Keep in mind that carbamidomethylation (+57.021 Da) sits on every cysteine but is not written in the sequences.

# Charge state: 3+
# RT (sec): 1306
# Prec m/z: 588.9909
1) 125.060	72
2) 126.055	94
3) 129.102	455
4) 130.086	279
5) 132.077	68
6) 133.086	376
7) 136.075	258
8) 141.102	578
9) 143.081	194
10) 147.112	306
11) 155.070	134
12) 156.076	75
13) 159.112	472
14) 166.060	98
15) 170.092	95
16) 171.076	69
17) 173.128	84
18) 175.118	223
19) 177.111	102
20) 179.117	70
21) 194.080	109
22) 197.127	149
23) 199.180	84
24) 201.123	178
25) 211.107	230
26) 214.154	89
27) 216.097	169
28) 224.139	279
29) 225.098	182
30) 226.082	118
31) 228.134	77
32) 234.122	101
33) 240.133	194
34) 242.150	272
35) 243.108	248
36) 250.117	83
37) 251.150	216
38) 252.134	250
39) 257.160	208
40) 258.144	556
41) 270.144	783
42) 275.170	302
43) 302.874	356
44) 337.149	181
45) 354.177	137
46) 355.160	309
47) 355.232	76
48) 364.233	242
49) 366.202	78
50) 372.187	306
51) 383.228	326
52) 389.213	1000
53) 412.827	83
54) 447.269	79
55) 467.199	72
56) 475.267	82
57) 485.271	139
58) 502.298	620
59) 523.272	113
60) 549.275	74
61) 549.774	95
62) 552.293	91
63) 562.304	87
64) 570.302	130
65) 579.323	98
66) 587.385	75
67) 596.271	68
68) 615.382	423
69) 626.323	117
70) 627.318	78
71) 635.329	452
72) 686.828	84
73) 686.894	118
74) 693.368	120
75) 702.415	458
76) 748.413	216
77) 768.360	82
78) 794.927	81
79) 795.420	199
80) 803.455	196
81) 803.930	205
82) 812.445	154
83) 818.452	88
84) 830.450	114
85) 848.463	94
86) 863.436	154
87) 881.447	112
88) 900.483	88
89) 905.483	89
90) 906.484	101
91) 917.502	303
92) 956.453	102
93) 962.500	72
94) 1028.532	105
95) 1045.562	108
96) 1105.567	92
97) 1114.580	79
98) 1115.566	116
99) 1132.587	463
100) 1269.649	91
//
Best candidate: [Acetyl]-VQLLHSQNTSLINQK
Estimated confidence: 0.75
Precursor neutral mass: 1763.951 Da
Fragment assignments:
* 147.112 = y1+
* 275.170 = y2+
* 389.213 = y3+
* 502.298 = y4+
* 615.382 = y5+
* 702.415 = y6+
* 803.455 = y7+
* 917.502 = y8+
* 1045.562 = y9+
* 1132.587 = y10+
* 1269.649 = y11+
* 635.329 = y11++
* 748.413 = y13++
* 812.445 = y14++
* 270.144 = b2+
* 383.228 = b3+
* 848.463 = b7+
* 962.500 = b8+
* 129.102 = y1-H2O+
* 130.086 = y1-NH3+
* 257.160 = y2-H2O+
* 258.144 = y2-NH3+
* 372.187 = y3-NH3+
* 485.271 = y4-NH3+
* 900.483 = y8-NH3+
* 1028.532 = y9-NH3+
* 1114.580 = y10-H2O+
* 1115.566 = y10-NH3+
* 626.323 = y11-H2O++
* 803.930 = y14-NH3++
* 252.134 = b2-H2O+
* 366.202 = b3-NH3+
* 830.450 = b7-H2O+
* 523.272 = b9-H2O++
* 242.150 = a2+
* 355.232 = a3+
* 173.128 = SL-CO internal
* 201.123 = SL internal
* 216.097 = SQ internal
* 225.098 = HS internal
* 228.134 = IN internal
* 243.108 = QN internal
* 251.150 = LH internal
* 364.233 = LLH internal
* 467.199 = HSQN internal

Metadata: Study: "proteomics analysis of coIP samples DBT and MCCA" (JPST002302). The sample material stems from Mus musculus. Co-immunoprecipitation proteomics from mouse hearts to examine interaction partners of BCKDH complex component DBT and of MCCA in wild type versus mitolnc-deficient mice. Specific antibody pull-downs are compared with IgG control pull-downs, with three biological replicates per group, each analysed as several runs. Sample conditions: treatment: IgG control pull-down. Digested with trypsin. Instrument and fragmentation method: Q Exactive, HCD.